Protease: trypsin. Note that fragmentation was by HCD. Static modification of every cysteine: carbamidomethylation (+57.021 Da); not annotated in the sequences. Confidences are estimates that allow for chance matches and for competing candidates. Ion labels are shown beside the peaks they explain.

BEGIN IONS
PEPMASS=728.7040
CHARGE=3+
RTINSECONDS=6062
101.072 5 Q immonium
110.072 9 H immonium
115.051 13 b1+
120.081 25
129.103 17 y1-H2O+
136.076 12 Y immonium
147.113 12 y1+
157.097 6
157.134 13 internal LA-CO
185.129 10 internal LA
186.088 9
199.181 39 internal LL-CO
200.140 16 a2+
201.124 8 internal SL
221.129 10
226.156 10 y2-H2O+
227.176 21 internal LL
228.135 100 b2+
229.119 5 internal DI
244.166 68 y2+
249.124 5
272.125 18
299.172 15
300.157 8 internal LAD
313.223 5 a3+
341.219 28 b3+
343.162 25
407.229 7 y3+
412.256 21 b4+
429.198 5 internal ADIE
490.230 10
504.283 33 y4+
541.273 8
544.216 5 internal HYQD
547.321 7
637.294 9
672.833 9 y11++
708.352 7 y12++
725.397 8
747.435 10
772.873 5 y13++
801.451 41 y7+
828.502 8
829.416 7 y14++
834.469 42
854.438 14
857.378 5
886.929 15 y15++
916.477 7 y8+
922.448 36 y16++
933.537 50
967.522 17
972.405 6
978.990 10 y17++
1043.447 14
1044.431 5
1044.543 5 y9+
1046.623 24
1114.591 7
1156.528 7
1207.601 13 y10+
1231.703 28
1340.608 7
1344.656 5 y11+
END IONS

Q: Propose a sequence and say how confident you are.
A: [Carbamyl]-ALLADIEAHYQDPSLPYPK
ID confidence: 99%
Not ruled out: none

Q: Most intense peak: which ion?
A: Peak m/z 228.135 -> b2+: the first 2 residues (AL), charge 1+.

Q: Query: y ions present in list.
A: y1, y2, y3, y4, y7, y8, y9, y10, y11, y12, y13, y14, y15, y16 and y17.

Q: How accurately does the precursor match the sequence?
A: Using the theoretical m/z of 728.7039, one obtains an error of +0.1 ppm.